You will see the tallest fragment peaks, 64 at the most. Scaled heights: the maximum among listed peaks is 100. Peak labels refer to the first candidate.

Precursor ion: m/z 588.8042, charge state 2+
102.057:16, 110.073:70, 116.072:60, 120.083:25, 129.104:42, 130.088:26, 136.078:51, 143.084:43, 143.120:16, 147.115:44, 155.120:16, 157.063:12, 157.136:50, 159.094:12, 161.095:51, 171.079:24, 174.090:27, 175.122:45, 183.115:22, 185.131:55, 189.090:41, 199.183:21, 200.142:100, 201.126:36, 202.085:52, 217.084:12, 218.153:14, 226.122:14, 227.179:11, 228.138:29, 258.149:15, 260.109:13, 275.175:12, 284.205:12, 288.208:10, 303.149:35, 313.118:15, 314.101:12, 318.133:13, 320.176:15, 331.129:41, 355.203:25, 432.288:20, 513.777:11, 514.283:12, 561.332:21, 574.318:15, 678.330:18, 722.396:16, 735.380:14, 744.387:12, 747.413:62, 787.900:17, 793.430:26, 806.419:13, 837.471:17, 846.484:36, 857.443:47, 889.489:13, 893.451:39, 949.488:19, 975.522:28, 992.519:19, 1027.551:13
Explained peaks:
147.12: y1 +K
218.15: y2 +A
432.29: y4 +TL
561.33: y5 +E
747.41: y6 +W
846.48: y7 +V
975.52: y8 +E
202.09: b2 +NS
331.13: b3 +E
129.10: y1-H2O
130.09: y1-NH3
200.14: y2-H2O
201.13: y2-NH3
313.12: b3-H2O
314.10: b3-NH3
174.09: a2
102.06: imm. E
159.09: imm. W
Suggested sequence: NSEVWETLAK 99%
Modified residues: none
Formula: C52H81N13O18
Theoretical neutral mass: 1175.5823 Da
Precursor mass error: +9.8 ppm
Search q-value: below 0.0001
Protein match: Hydrolase (CKN69_07760, A0A7Z8D002)
Residues whose order the peaks leave open: N1-S2, T7-L8
Further peaks fit a co-eluting peptide: ALVSATEMLNK, 2+, precursor 588.82. Ions: b2 185.13, y6 735.38, y7 806.42, y8 893.45, y9 992.52

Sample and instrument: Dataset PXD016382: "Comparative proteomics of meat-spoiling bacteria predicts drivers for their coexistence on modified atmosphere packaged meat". Sample conditions: material: bacterial cells; medium: meat simulation medium; time: exponential growth phase. The protein sample was treated with trypsin for digestion. How were the spectra acquired? On Q Exactive HF-X, using HCD.